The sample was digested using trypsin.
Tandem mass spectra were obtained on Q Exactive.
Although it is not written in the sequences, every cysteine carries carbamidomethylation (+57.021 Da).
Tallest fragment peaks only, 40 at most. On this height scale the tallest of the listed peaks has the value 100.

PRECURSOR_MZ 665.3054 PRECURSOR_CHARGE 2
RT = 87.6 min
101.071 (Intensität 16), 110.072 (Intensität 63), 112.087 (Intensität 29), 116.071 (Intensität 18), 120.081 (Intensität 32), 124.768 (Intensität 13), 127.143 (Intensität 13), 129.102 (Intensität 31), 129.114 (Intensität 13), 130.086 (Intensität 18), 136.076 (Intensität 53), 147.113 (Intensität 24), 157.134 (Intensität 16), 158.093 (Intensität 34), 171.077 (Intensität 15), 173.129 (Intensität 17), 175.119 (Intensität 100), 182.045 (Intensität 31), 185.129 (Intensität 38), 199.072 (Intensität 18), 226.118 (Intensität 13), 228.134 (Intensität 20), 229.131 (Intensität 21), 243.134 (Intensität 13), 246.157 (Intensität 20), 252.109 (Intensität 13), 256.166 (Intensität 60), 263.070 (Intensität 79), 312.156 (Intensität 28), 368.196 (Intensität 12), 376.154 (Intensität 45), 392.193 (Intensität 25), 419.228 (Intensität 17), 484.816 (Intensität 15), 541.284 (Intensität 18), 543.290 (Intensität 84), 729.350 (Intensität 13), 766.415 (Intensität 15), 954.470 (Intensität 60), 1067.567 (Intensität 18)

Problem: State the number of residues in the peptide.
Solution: Residue count: 12.

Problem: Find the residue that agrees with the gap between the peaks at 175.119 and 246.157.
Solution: Gap of 71.038 observed, consistent with residue mass 71.037 for alanine (A).

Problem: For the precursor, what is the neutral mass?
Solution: (m/z − 1.00728) × 2 = 1328.596 Da.

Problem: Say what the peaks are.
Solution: 175.119 -> y1; 246.157 -> y2; 543.290 -> y5; 729.350 -> y7; 954.470 -> y9; 263.070 -> b2; 376.154 -> b3; 158.093 -> y1-NH3; 229.131 -> y2-NH3; 199.072 -> b2-CH4SO; 312.156 -> b3-CH4SO; 226.118 -> internal PQ; 101.071 -> Imm-Q; 112.087 -> Imm-R-NH3; 129.114 -> Imm-R

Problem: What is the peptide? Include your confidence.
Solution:
#1 M(ox)DLPQADPEAAR | 99%

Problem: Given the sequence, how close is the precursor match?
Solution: By calculation the m/z is 665.3088, which means an error of -5.1 ppm.

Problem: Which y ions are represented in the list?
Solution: y1, y2, y5, y7 and y9.

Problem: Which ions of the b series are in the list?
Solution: b2 and b3.